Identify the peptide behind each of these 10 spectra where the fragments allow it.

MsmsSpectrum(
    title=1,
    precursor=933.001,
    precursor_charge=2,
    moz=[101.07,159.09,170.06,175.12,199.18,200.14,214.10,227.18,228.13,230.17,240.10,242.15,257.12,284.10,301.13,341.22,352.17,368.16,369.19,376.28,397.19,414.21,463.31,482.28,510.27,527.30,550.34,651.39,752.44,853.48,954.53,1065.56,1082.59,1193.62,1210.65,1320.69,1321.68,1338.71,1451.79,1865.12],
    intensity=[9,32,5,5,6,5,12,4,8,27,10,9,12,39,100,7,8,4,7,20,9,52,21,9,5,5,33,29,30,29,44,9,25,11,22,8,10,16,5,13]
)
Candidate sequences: {"WNLLQQQTTTTSSK[TMT6plex]": "99%"}
What each peak is: 376.28 = y1 | 463.31 = y2 | 550.34 = y3 | 651.39 = y4 | 752.44 = y5 | 853.48 = y6 | 954.53 = y7 | 1082.59 = y8 | 1210.65 = y9 | 1338.71 = y10 | 1451.79 = y11 | 301.13 = b2 | 414.21 = b3 | 527.30 = b4 | 1065.56 = y8-17 | 1193.62 = y9-17 | 1320.69 = y10-18 | 1321.68 = y10-17 | 284.10 = b2-17 | 397.19 = b3-17 | 510.27 = b4-17 | 199.18 = int(LL-28) | 200.14 = int(NL-28) | 227.18 = int(LL) | 228.13 = int(NL) | 242.15 = int(LQ) | 257.12 = int(QQ) | 341.22 = int(NLL) | 101.07 = immonium Q | 159.09 = immonium W | 230.17 = tag ion

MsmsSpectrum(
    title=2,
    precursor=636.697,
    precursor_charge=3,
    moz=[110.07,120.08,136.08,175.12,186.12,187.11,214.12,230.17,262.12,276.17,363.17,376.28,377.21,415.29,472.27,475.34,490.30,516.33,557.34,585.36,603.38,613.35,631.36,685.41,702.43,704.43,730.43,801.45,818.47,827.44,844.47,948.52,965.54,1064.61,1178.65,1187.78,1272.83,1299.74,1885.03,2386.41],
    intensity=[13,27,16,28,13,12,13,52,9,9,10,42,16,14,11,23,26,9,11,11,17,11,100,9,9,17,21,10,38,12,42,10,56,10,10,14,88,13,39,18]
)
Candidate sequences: {"K[TMT6plex]GTDVNVFNTILTTR": "85%", "[TMT6plex]-KGTDVNVFNTILTTR": "10%"}
What each peak is (top candidate): 175.12 = y1 | 276.17 = y2 | 377.21 = y3 | 490.30 = y4 | 603.38 = y5 | 704.43 = y6 | 818.47 = y7 | 965.54 = y8 | 1064.61 = y9 | 1178.65 = y10 | 415.29 = b2 | 516.33 = b3 | 631.36 = b4 | 730.43 = b5 | 844.47 = b6 | 472.27 = b7(2+) | 801.45 = y7-17 | 948.52 = y8-17 | 613.35 = b4-18 | 827.44 = b6-17 | 702.43 = a5 | 186.12 = int(VN-28) | 214.12 = int(VN) | 262.12 = int(FN) | 363.17 = int(FNT) | 120.08 = immonium F | 230.17 = tag ion

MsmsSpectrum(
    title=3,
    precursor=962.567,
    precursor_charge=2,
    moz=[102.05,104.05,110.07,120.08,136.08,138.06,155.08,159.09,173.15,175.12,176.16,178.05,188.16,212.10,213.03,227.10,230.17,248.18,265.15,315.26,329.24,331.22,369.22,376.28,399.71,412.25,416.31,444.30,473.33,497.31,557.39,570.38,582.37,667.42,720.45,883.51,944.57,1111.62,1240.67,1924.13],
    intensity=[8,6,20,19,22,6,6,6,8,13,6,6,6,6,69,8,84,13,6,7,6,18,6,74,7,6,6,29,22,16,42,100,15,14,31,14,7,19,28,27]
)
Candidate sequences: {"[TMT6plex]-TLIYYLDEIPPK[TMT6plex] isolated at M+1": "99%"}
What each peak is: 376.28 = y1 | 473.33 = y2 | 570.38 = y3 | 331.22 = b1 | 444.30 = b2 | 557.39 = b3 | 720.45 = b4 | 883.51 = b5 | 1111.62 = b7 | 1240.67 = b8 | 416.31 = a2 | 102.05 = immonium E | 136.08 = immonium Y | 230.17 = tag ion

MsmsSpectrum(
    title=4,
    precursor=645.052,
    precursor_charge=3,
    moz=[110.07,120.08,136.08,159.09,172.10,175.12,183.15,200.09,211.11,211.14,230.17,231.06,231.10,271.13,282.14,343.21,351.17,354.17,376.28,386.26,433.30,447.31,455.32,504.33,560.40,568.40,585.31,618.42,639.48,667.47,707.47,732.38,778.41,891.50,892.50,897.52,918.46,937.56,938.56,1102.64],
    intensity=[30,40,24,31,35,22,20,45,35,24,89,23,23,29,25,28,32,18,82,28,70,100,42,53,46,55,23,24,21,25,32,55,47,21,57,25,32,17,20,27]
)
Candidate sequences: {"DDVPK[TMT6plex]LVTEFLAK[TMT6plex]": "99%"}
What each peak is: 376.28 = y1 | 447.31 = y2 | 560.40 = y3 | 707.47 = y4 | 937.56 = y6 | 231.06 = b2 | 897.52 = b6 | 568.40 = int(PK[TMT6plex]L) | 667.47 = int(VPK[TMT6plex]L) | 120.08 = immonium F | 230.17 = tag ion | 938.56 = y6+i

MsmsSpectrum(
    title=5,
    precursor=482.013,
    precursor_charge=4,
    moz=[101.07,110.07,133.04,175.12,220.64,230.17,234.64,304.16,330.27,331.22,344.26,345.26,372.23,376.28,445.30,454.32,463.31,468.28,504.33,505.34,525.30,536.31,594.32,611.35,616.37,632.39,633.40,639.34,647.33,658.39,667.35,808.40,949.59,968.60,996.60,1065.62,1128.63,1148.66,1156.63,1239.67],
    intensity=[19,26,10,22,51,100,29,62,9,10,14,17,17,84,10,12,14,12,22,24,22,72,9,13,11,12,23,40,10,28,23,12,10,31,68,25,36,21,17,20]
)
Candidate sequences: {"[TMT6plex]-THGNK[TMT6plex]C[Carbamidomethyl]TMC[Carbamidomethyl]K[TMT6plex] isolated at M+1": "99%"}
What each peak is: 376.28 = y1 | 536.31 = y2 | 667.35 = y3 | 331.22 = b1 | 468.28 = b2 | 234.64 = b2(2+) | 525.30 = b3 | 639.34 = b4 | 996.60 = b5 | 1156.63 = b6 | 1239.67 = b7-18 | 611.35 = a4 | 968.60 = a5 | 1128.63 = a6 | 110.07 = immonium H | 133.04 = immonium C(cam) | 230.17 = tag ion

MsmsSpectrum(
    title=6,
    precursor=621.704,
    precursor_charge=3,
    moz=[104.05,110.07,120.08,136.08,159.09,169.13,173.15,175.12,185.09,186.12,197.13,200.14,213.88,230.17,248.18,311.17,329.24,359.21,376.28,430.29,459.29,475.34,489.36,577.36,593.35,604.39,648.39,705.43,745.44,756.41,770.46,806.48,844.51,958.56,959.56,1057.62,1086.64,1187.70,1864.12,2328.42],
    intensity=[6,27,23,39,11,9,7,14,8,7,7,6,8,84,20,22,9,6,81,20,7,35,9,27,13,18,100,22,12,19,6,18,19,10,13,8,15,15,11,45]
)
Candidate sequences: {"[TMT6plex]-VTFAPVNVTTEVK[TMT6plex]": "99%"}
What each peak is: 376.28 = y1 | 475.34 = y2 | 604.39 = y3 | 705.43 = y4 | 806.48 = y5 | 329.24 = b1 | 430.29 = b2 | 577.36 = b3 | 648.39 = b4 | 745.44 = b5 | 844.51 = b6 | 958.56 = b7 | 1057.62 = b8 | 169.13 = int(PV-28) | 197.13 = int(PV) | 311.17 = int(PVN) | 120.08 = immonium F | 230.17 = tag ion

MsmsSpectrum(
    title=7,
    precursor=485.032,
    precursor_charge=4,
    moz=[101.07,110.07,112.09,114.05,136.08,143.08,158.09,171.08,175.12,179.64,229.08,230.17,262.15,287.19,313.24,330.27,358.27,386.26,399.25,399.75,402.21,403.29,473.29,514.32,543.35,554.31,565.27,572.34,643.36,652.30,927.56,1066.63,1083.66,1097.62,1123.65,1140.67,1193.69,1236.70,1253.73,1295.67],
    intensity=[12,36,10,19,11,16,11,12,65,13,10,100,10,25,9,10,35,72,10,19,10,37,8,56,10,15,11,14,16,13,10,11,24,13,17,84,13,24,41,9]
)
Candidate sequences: {"[TMT6plex]-GVQGP[Oxidation]P[Oxidation]GPAGK[TMT6plex]P[Oxidation]GRR": "70%"}
What each peak is: 175.12 = y1 | 1083.66 = y8 | 1140.67 = y9 | 1253.73 = y10 | 287.19 = b1 | 386.26 = b2 | 514.32 = b3 | 158.09 = y1-17 | 1066.63 = y8-17 | 1123.65 = y9-17 | 1236.70 = y10-17 | 554.31 = b4-17 | 358.27 = a2 | 143.08 = int(GP[Oxidation]-28) | 171.08 = int(GP[Oxidation]) | 101.07 = immonium Q | 112.09 = immonium R-17 | 230.17 = tag ion

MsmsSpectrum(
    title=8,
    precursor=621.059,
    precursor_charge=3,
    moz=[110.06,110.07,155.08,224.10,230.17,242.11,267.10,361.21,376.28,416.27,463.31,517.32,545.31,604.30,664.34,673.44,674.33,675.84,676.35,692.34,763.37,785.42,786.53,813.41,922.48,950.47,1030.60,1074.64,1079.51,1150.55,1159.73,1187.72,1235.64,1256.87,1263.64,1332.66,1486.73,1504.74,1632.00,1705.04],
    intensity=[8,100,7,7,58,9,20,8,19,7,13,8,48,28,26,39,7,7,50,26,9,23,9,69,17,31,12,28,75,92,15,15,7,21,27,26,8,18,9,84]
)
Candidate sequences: {"[TMT6plex]-MQDIK[TMT6plex]LPLSK[TMT6plex] isolated at M+1": "99%"}
What each peak is: 376.28 = y1 | 463.31 = y2 | 673.44 = y4 | 786.53 = y5 | 1256.87 = y7 | 361.21 = b1 | 604.30 = b3 | 1074.64 = b5 | 1187.72 = b6 | 1159.73 = a6 | 230.17 = tag ion

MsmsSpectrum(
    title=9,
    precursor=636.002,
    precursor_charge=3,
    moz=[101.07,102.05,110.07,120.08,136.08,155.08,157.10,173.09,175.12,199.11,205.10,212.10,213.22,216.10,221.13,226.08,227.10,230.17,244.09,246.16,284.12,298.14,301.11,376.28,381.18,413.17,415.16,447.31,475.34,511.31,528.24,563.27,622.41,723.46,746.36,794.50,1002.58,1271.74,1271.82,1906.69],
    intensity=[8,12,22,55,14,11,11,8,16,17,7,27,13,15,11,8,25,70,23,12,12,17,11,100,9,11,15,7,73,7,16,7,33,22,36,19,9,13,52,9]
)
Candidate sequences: {"NEGNIFPNPEATFVK[TMT6plex]": "99%"}
What each peak is: 376.28 = y1 | 475.34 = y2 | 622.41 = y3 | 723.46 = y4 | 794.50 = y5 | 244.09 = b2 | 301.11 = b3 | 415.16 = b4 | 528.24 = b5 | 1002.58 = y7-18 | 226.08 = b2-18 | 216.10 = a2 | 155.08 = int(AT-18) | 173.09 = int(AT) | 199.11 = int(PE-28) | 212.10 = int(PN) | 227.10 = int(PE) | 298.14 = int(PEA) | 102.05 = immonium E | 120.08 = immonium F | 230.17 = tag ion

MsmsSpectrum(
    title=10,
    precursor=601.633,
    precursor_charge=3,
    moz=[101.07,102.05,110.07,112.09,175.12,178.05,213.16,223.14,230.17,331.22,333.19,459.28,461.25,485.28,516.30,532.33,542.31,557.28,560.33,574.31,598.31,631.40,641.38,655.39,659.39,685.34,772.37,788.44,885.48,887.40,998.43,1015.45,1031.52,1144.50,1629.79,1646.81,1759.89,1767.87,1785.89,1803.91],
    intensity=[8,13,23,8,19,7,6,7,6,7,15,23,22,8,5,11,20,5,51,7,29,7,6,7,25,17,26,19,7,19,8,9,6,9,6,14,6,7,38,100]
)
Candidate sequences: {"[TMT6plex]-TQTVEQDSSHQTGR": "99%"}
What each peak is: 175.12 = y1 | 333.19 = y3 | 461.25 = y4 | 598.31 = y5 | 685.34 = y6 | 772.37 = y7 | 887.40 = y8 | 1015.45 = y9 | 1144.50 = y10 | 331.22 = b1 | 459.28 = b2 | 560.33 = b3 | 659.39 = b4 | 788.44 = b5 | 1031.52 = b7 | 998.43 = y9-17 | 542.31 = b3-18 | 641.38 = b4-18 | 532.33 = a3 | 631.40 = a4 | 101.07 = immonium Q | 102.05 = immonium E | 110.07 = immonium H | 112.09 = immonium R-17 | 230.17 = tag ion

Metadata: Sample source (organism): Homo sapiens. The proteins were cleaved with trypsin. The instrument in this experiment was Q Exactive HF-X. Fragment peaks have been charge-reduced to 1+ wherever their charge could be determined.